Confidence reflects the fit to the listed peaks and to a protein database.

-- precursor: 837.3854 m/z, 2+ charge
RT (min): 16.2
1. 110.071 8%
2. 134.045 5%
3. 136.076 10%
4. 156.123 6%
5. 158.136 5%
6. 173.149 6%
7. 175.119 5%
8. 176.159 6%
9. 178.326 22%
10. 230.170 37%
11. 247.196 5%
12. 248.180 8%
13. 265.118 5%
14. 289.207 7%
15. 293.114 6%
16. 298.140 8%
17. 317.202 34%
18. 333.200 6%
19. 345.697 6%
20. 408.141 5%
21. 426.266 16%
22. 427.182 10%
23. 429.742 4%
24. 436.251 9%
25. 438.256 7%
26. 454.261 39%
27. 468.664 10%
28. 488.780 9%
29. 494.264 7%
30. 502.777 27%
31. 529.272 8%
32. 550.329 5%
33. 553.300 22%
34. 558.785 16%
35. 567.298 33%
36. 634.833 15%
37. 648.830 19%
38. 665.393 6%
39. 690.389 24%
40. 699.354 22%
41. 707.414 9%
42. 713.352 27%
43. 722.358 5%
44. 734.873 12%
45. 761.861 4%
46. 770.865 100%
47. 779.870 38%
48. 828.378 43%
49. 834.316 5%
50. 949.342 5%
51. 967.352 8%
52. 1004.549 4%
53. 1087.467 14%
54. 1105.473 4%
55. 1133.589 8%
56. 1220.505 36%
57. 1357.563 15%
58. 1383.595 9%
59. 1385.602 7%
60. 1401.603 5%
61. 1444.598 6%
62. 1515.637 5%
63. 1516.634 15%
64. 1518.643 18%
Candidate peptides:
1. (+229.16)-SHPRPAEEYEDD - 0.99
Modifications: a TMT 6/10/11-plex tag on the N-terminus
Error: +1.8 ppm
Bond coverage: 9 of 11
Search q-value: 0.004
Protein match: Titin (Ttn, A2ASS6)
Organism: Mus musculus
Specificity: one end was not made by the enzyme
Residues whose order the peaks leave open: P3-R4, P5-A6
Labelled peaks:
m/z 110.071: Imm-H
m/z 134.045: y1
m/z 136.076: Imm-Y
m/z 230.170: intact tag
m/z 265.118: int EY-CO
m/z 289.207: a1
m/z 293.114: int EY
m/z 298.140: int PAE
m/z 317.202: b1
m/z 408.141: int YED
m/z 426.266: a2
m/z 427.182: int PAEE
m/z 429.742: b6-NH3 2+
m/z 436.251: b2-H2O
m/z 438.256: b6 2+
m/z 454.261: b2
m/z 494.264: b7-NH3 2+
m/z 502.777: b7 2+
m/z 558.785: b8-NH3 2+
m/z 567.298: b8 2+
m/z 648.830: b9 2+
m/z 690.389: b4-NH3
m/z 707.414: b4
m/z 713.352: b10 2+
m/z 761.861: b11-H2O 2+
m/z 770.865: b11 2+
m/z 828.378: p-H2O 2+
m/z 949.342: y8-H2O
m/z 967.352: y8
m/z 1004.549: b7
m/z 1133.589: b8
m/z 1220.505: y10
m/z 1357.563: y11

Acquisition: Taxonomy: Mus musculus. The sample: strain: C57BL/6J; material: quadriceps muscle; extract: TiO2 phosphopeptide enrichment (acetyl-lysine flow-through); sex: male; mixed groups: young, aged, aged + Corylin, pooled reference. The digesting enzyme was trypsin. The instrument used was Orbitrap Fusion Lumos.